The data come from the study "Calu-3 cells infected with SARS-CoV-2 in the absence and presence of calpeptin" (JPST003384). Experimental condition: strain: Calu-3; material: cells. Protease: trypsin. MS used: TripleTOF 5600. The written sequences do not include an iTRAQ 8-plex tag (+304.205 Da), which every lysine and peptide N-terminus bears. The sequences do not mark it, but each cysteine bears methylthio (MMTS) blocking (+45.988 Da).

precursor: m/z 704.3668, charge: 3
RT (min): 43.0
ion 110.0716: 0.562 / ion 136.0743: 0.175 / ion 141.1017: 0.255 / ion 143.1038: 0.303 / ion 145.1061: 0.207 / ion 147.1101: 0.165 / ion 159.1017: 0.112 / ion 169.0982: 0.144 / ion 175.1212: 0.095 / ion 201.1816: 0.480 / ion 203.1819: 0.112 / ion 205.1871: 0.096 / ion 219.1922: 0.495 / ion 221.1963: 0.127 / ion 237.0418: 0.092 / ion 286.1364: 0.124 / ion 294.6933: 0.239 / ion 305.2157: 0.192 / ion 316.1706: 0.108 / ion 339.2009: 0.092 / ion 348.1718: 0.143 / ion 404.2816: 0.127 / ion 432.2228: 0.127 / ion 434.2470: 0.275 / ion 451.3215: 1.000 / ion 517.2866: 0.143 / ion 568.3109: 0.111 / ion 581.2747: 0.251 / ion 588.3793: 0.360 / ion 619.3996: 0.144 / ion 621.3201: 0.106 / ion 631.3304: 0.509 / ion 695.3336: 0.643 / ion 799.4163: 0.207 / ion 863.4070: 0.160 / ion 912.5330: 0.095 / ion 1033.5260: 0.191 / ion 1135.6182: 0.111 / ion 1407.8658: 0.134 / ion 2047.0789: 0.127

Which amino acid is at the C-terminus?
Lysine (K).

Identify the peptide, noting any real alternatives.
EM[+15.9949]NPALGIDCLHK (prob. 0.99)

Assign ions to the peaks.
m/z 110.0716: H immonium
m/z 294.6933: y2^2+
m/z 339.2009: PALG internal
m/z 434.2470: b1
m/z 451.3215: y1
m/z 588.3793: y2
m/z 695.3336: b3
m/z 863.4070: b5
m/z 1033.5260: b7

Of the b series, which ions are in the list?
b1, b3, b5 and b7.

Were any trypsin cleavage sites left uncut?
The peptide contains none.

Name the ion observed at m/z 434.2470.
m/z 434.2470 is b1: the first residue (E), charge 1+.

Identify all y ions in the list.
y1 and y2.